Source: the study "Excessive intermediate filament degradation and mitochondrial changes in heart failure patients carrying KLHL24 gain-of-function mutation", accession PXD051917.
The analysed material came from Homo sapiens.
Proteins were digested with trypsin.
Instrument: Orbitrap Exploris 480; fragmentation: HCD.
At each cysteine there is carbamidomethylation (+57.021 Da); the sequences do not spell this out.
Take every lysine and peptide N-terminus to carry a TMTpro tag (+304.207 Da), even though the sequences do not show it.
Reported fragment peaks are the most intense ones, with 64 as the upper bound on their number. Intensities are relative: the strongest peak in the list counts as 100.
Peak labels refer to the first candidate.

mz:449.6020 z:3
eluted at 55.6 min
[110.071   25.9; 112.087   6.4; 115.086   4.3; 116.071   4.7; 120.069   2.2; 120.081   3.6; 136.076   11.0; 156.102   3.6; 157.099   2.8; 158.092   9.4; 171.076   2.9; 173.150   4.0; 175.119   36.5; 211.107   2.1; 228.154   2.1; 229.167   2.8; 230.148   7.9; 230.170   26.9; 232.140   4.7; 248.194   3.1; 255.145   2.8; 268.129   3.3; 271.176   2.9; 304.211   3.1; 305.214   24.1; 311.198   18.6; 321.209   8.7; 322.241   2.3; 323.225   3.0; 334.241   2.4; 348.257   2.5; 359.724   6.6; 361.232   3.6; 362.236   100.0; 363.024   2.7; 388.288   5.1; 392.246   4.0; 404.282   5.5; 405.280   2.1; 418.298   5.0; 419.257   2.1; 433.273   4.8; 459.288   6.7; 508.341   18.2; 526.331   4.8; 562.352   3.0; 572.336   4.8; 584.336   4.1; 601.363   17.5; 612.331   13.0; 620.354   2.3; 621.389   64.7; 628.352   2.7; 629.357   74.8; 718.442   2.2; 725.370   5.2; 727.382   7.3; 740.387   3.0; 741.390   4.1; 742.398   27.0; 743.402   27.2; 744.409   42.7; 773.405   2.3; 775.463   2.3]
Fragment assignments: 508.341 is y2 +GK, 621.389 is y3 +P[Oxidation], 311.198 is y3(2+), 718.442 is y4 +P, 359.724 is y4(2+), 775.463 is y5 +G, 362.236 is b1 +G, 459.288 is b2 +P, 572.336 is b3 +P[Oxidation], 629.357 is b4 +G, 334.241 is a1, 601.363 is a4, 171.076 is P[Oxidation]G internal, 211.107 is PP[Oxidation] internal, 268.129 is PP[Oxidation]G internal, 305.214 is cleaved tag
Suggested sequence: GPP[Oxidation]GPP[Oxidation]GK, favoured
Observed mass: 1345.784 Da